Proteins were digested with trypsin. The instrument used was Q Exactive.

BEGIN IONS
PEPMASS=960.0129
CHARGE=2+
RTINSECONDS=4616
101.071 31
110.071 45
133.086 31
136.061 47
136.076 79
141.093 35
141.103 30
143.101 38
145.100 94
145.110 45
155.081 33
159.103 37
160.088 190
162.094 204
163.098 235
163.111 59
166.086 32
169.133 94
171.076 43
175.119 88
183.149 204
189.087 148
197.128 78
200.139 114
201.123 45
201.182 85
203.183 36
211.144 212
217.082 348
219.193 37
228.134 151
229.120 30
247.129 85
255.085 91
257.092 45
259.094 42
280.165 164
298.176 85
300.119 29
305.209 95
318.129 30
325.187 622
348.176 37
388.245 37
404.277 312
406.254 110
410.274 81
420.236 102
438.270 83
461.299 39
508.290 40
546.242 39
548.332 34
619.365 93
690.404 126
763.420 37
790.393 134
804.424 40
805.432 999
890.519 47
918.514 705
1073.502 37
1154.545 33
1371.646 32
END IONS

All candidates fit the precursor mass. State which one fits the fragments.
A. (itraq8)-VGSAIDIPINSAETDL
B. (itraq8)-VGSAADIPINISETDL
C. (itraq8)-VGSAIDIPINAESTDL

(itraq8)-VGSAADIPINISETDL, listed as B. Matched b and y fragment ions: 6 for A, 9 for B and 6 for C.

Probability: 0.99
Peak annotations:
805.432,b6
918.514,b7
325.187,internal-PIN
404.277,b1
690.404,b5
305.209,cleaved tag
619.365,b4
247.129,y2
438.270,internal-IPIN
890.519,a7
546.242,y5-H2O
461.299,b2
348.176,y3
548.332,b3
318.129,internal-SET
229.120,y2-H2O
300.119,internal-SET-H2O